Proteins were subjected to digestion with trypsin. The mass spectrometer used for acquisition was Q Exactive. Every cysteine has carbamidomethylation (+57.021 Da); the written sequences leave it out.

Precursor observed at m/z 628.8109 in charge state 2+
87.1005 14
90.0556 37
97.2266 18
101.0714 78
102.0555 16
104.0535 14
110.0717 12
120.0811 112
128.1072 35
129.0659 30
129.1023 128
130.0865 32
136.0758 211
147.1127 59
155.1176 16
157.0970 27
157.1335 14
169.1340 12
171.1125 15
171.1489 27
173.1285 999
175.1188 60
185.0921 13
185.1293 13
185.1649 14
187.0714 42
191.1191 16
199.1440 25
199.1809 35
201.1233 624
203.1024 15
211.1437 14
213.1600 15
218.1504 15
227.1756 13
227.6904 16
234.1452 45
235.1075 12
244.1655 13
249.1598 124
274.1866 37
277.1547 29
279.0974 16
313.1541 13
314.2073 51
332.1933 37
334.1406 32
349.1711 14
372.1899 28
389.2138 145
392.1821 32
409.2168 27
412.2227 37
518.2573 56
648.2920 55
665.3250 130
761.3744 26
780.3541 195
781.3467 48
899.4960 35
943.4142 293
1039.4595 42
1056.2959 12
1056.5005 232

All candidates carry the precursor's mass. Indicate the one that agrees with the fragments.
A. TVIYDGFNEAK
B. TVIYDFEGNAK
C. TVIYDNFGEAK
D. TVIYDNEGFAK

Candidate B: TVIYDFEGNAK. Matched fragment ions of the b and y series: 9 for A, 11 for B, 9 for C and 9 for D.

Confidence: 0.99
Annotation: a2 = 173.1285, b2 = 201.1233, y8 = 943.4142, y9 = 1056.5005, Imm-Y = 136.0758, y7 = 780.3541, y4 = 389.2138, y6 = 665.3250, y1-H2O = 129.1023, int. IY-CO = 249.1598, Imm-F = 120.0811, y1 = 147.1127, y5 = 518.2573, y6-NH3 = 648.2920, b3 = 314.2073, int. EG = 187.0714, y3 = 332.1933, y1-NH3 = 130.0865, int. FEG = 334.1406, int. IYD = 392.1821, int. IY = 277.1547, y4-NH3 = 372.1899, Imm-E = 102.0555, int. YD = 279.0974, y2 = 218.1504, int. VI = 213.1600, int. VI-CO = 185.1649